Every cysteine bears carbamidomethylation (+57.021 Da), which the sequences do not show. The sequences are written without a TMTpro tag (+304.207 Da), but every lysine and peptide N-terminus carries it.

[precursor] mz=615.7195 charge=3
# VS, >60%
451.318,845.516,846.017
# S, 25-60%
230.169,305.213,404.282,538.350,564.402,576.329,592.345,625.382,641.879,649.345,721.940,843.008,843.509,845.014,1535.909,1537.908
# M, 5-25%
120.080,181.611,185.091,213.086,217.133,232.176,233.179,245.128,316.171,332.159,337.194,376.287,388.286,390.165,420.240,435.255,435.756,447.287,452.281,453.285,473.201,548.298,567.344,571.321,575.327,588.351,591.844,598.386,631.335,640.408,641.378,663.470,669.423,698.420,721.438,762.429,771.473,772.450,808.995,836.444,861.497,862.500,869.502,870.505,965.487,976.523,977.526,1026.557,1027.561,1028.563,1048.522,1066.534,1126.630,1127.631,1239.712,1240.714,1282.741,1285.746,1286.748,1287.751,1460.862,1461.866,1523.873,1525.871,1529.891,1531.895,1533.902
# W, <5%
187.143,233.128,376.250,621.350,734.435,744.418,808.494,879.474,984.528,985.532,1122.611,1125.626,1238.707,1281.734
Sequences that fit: no peptide assigned
Precursor neutral mass: 1844.137 Da

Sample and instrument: This sample is of Homo sapiens origin. Protease: trypsin. Instrument = Orbitrap Eclipse; fragmentation = HCD.